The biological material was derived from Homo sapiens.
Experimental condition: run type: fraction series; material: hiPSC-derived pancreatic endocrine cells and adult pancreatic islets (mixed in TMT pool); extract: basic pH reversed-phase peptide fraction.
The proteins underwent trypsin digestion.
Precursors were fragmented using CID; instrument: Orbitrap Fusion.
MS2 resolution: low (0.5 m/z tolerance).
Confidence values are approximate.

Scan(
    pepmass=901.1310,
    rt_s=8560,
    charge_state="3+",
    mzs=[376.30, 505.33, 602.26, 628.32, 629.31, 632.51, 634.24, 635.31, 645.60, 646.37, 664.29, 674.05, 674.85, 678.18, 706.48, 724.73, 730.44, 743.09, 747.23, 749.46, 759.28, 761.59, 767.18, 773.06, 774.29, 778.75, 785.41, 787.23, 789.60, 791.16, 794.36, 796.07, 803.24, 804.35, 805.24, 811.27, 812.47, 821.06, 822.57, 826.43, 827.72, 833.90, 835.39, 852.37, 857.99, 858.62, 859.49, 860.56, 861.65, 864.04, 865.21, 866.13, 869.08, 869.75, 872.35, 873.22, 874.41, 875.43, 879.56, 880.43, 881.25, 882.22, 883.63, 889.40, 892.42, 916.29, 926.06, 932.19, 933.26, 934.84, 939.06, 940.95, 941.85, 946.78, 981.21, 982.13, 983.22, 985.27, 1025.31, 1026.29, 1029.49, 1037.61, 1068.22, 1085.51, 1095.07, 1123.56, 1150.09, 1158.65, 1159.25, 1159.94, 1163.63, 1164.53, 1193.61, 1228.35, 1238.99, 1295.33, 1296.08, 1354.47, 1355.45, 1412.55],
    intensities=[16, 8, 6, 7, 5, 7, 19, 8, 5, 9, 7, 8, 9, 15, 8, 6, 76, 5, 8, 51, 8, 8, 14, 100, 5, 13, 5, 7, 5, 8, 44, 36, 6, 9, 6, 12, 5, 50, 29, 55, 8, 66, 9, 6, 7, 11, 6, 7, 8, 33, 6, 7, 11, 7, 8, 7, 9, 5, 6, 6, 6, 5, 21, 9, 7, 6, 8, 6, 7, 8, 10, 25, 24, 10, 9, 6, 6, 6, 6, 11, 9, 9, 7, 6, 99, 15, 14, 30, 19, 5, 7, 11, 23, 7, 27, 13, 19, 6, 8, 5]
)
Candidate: [TMT6plex]-QMNMSPPPGNAGPVIM[Oxidation]SIEEK[TMT6plex]
Probability: 99%
Runners-up: -
Elemental formula: C110[13C]8H195N27[15N]2O36S3 | Theoretical neutral mass: 2700.3691 Da | Error: +0.8 ppm | Order not fixed by the main ion series: Q1-S5, P7-G9, N10-A11, V14-S17
Explained peaks: 376.30 [y1], 505.33 [y2], 634.24 [y3], 747.23 [y4], 1193.61 [y8], 674.85 [y10++], 767.18 [y12++], 892.42 [y15++], 940.95 [y16++], 821.06 [b5], 1354.47 [b11], 678.18 [b11++], 706.48 [b12++], 730.44 [y4-NH3], 883.63 [y15-H2O++], 804.35 [b14++ or b5-NH3], 635.31 [y3 isotope]